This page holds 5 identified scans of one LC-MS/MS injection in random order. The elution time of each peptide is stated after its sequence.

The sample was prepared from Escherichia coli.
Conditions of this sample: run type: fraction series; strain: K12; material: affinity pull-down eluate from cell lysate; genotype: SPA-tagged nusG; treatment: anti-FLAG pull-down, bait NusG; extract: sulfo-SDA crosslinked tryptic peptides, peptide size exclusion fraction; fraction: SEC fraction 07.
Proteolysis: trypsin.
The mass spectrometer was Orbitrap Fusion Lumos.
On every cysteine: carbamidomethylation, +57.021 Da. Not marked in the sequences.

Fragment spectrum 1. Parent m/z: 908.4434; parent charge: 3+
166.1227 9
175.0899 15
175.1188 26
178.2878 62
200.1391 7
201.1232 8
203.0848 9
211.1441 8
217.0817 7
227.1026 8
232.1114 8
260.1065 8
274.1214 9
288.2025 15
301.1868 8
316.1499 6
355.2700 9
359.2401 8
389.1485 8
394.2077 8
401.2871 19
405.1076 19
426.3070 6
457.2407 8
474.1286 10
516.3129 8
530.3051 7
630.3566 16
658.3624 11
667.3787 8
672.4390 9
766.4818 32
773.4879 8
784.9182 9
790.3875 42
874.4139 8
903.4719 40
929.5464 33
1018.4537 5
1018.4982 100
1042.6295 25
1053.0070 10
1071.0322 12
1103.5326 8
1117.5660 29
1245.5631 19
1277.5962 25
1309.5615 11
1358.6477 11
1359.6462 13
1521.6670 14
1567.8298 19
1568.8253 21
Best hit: KLIAGPSVYICDECVDLCNDIIR
Confidence in the match: firm
Fragment matches:
| m/z | ion |
|---|---|
| 175.1188 | y1 |
| 232.1114 | int(CV-CO) |
| 260.1065 | int(CV) |
| 274.1214 | int(IC) |
| 288.2025 | y2 |
| 355.2700 | b3 |
| 389.1485 | int(ICD) |
| 401.2871 | y3 |
| 405.1076 | int(CDE) |
| 426.3070 | b4 |
| 516.3129 | y4 |
| 630.3566 | y5 |
| 766.4818 | b8 |
| 790.3875 | y6 |
| 903.4719 | y7 |
| 929.5464 | b9 |
| 1018.4982 | y8 |
| 1042.6295 | b10 |
| 1117.5660 | y9 |
| 1277.5962 | y10 |
| 1521.6670 | y12 |
RT (min): 51.5

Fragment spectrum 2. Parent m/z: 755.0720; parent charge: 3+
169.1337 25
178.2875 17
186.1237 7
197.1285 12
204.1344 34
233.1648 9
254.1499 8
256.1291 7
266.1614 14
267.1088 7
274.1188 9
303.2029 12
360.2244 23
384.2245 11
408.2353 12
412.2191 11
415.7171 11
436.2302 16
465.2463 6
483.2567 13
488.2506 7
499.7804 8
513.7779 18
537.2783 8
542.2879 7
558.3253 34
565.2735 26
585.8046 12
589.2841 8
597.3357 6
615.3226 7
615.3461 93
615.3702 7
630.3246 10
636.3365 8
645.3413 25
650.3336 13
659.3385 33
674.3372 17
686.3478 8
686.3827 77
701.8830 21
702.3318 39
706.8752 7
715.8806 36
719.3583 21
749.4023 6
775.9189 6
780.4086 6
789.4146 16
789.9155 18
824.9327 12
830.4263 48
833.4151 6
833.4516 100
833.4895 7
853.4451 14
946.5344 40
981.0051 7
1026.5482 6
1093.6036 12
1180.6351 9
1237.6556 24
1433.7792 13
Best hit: AGLGHEHKPVGSFLFAGPTGVGK
Confidence in the match: firm
Fragment matches:
| m/z | ion |
|---|---|
| 169.1337 | int(PV-CO) |
| 186.1237 | y2-H2O |
| 197.1285 | int(PV) |
| 204.1344 | y2 |
| 254.1499 | int(PVG) |
| 256.1291 | int(GPT) |
| 266.1614 | int(HK) |
| 267.1088 | int(HE) |
| 303.2029 | y3 |
| 360.2244 | y4 |
| 408.2353 | a5 |
| 412.2191 | int(PTGVG) |
| 415.7171 | b8++ |
| 436.2302 | b5 |
| 488.2506 | int(PVGSF) |
| 513.7779 | b10++ |
| 537.2783 | a6 |
| 542.2879 | b11++ |
| 558.3253 | y6 |
| 565.2735 | b6 |
| 585.8046 | b12++ |
| 597.3357 | y7-H2O |
| 615.3461 | y7 |
| 650.3336 | b13-H2O++ |
| 659.3385 | b13++ |
| 674.3372 | a7 |
| 686.3827 | y8 |
| 702.3318 | b7 |
| 706.8752 | b14-H2O++ |
| 715.8806 | b14++ |
| 749.4023 | parent-NH3+++ |
| 780.4086 | b15-H2O++ |
| 789.4146 | b15++ |
| 789.9155 | b15++ isotope |
| 824.9327 | b16++ |
| 830.4263 | b8 |
| 833.4516 | y9 |
| 853.4451 | b17++ |
| 946.5344 | y10 |
| 981.0051 | b20++ |
| 1026.5482 | b10 |
| 1093.6036 | y11 |
| 1180.6351 | y12 |
| 1237.6556 | y13 |
| 1433.7792 | y15 |
RT (min): 23.9

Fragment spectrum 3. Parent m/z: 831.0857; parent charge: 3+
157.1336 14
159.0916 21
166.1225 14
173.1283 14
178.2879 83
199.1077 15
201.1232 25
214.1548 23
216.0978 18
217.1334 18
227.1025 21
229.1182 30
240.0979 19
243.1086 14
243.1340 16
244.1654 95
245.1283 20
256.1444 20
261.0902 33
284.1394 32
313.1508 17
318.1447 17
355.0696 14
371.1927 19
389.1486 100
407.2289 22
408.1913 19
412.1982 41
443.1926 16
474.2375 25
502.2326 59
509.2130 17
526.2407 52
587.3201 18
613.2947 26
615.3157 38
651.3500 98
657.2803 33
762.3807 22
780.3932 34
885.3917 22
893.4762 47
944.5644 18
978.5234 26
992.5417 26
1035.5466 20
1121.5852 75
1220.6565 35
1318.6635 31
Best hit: MEQILPWQNMVEVIEPFYPK
Confidence in the match: firm
Fragment matches:
| m/z | ion |
|---|---|
| 159.0916 | immonium W |
| 199.1077 | int(EP-CO) |
| 201.1232 | int(VE-CO) |
| 217.1334 | int(PF-CO) |
| 227.1025 | int(EP) |
| 229.1182 | int(VE) |
| 243.1086 | int(QN) |
| 243.1340 | int(IE) |
| 244.1654 | y2 |
| 245.1283 | int(PF) |
| 256.1444 | int(PW-CO) |
| 261.0902 | b2 |
| 284.1394 | int(PW) |
| 371.1927 | int(EQI) |
| 389.1486 | b3 |
| 407.2289 | y3 |
| 408.1913 | int(PFY) |
| 412.1982 | int(PWQ) |
| 474.2375 | a4 |
| 502.2326 | b4 |
| 526.2407 | int(PWQN) |
| 587.3201 | a5 |
| 615.3157 | b5 |
| 651.3500 | y5 |
| 657.2803 | int(PWQNM) |
| 762.3807 | y6-H2O |
| 780.3932 | y6 |
| 893.4762 | y7 |
| 992.5417 | y8 |
| 1121.5852 | y9 |
| 1220.6565 | y10 |
RT (min): 89.4

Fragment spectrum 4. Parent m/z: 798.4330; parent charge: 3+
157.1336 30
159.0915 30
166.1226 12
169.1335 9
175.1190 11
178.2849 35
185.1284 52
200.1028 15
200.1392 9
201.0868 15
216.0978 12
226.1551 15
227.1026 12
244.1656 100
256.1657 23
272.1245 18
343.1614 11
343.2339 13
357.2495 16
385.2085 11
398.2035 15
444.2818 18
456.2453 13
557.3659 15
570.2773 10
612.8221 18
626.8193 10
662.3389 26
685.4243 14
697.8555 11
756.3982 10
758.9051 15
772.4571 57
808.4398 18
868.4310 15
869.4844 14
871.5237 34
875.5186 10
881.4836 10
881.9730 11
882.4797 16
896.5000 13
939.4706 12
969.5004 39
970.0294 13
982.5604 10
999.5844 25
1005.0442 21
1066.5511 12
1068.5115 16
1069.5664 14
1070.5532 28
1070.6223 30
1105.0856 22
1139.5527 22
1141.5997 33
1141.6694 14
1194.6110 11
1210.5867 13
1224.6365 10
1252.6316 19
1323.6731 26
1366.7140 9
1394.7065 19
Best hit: LAAEAIERDPWAAQVSQLSLPK
Confidence in the match: firm
Fragment matches:
| m/z | ion |
|---|---|
| 157.1336 | a2 |
| 159.0915 | immonium W |
| 185.1284 | b2 |
| 200.1028 | int(AQ) |
| 201.0868 | int(AE) |
| 216.0978 | int(SQ) |
| 226.1551 | y2-H2O |
| 244.1656 | y2 |
| 256.1657 | b3 |
| 272.1245 | int(AAE) |
| 343.1614 | int(AAEA) |
| 357.2495 | y3 |
| 385.2085 | b4 |
| 444.2818 | y4 |
| 456.2453 | b5 |
| 557.3659 | y5 |
| 626.8193 | b11++ |
| 662.3389 | b12++ |
| 685.4243 | y6 |
| 697.8555 | b13++ |
| 772.4571 | y7 |
| 871.5237 | y8 |
| 969.5004 | b9 |
| 982.5604 | y9-NH3 |
| 999.5844 | y9 |
| 1005.0442 | y18++ |
| 1066.5511 | b10 |
| 1069.5664 | y19++ |
| 1070.6223 | y10 |
| 1105.0856 | y20++ |
| 1224.6365 | a11 |
| 1252.6316 | b11 |
| 1323.6731 | b12 |
| 1366.7140 | a13 |
| 1394.7065 | b13 |
RT (min): 49.4

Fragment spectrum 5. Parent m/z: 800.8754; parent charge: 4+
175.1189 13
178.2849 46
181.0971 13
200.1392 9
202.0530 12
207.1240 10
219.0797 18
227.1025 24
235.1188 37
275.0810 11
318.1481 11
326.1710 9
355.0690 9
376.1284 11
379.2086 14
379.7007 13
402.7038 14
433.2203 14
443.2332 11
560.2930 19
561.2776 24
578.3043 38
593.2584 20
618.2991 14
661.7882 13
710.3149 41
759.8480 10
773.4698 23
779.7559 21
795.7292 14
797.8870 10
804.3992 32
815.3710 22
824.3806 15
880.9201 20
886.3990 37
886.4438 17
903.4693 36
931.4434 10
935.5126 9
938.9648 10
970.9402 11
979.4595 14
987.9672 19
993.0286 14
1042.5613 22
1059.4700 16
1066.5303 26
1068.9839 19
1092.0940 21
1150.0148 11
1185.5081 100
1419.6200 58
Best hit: QIHAQPEVYCNTLQVPHPSDHMWQER
Confidence in the match: firm
Fragment matches:
| m/z | ion |
|---|---|
| 175.1189 | y1 |
| 207.1240 | int(PH-CO) |
| 227.1025 | int(PE) |
| 235.1188 | int(PH) |
| 275.0810 | int(CN) |
| 326.1710 | int(PEV) |
| 376.1284 | int(CNT) |
| 379.2086 | b3 |
| 402.7038 | b7++ |
| 433.2203 | b4-NH3 |
| 443.2332 | b8-H2O++ |
| 560.2930 | b5-H2O |
| 561.2776 | b5-NH3 |
| 578.3043 | b5 |
| 593.2584 | y9++ |
| 618.2991 | y4 |
| 661.7882 | y10++ |
| 710.3149 | y11++ |
| 759.8480 | y12++ |
| 804.3992 | b7 |
| 815.3710 | y13-NH3++ |
| 886.3990 | y6 |
| 886.4438 | b8-NH3 |
| 903.4693 | b8 |
| 931.4434 | b16-NH3++ |
| 979.4595 | y16-NH3++ |
| 987.9672 | y16++ |
| 1059.4700 | y17-NH3++ |
| 1066.5303 | b9 |
| 1185.5081 | y9 |
| 1419.6200 | y11 |
RT (min): 27.9